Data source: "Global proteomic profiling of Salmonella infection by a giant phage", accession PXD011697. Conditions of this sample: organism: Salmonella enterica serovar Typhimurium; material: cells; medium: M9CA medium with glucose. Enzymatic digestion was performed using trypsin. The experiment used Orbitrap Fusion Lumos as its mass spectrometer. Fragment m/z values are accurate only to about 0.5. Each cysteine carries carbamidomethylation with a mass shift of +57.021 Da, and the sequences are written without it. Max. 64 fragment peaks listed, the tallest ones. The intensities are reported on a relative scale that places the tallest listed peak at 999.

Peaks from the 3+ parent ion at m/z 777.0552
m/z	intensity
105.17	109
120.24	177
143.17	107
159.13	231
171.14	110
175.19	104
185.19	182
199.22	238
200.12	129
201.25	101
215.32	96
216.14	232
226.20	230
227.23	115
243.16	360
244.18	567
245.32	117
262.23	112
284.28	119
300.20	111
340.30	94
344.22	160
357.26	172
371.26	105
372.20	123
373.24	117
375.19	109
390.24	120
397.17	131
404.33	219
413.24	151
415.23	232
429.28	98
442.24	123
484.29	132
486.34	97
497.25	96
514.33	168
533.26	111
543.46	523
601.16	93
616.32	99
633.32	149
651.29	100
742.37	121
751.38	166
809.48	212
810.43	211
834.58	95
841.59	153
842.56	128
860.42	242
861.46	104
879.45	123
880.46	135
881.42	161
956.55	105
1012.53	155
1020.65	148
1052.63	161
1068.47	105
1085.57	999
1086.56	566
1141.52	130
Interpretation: SQQAVDLFNQLPQNLNDTQR
Match confidence: 99%
Mods: none
Molecular formula: C98H157N31O35
Error: -0.9 ppm
Matched intensity: 39%
Cleavages seen: 10 of 19
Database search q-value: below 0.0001
Observed mass: 2328.144 Da
Stretches of unproven order: S1-Q2, D6-L7, F8-L11, P12-Q13, N14-L15, N16-D17, T18-Q19
Fragment ions:
175.19  y1
404.33  y3
633.32  y5
860.42  y7
1085.57  y9
543.46  y9 2+
216.14  b2
344.22  b3
415.23  b4
514.33  b5
742.37  b7
616.32  y5-NH3
397.17  b4-H2O
497.25  b5-NH3
486.34  a5
120.24  F immonium
861.46  y7 13C
1086.56  y9 13C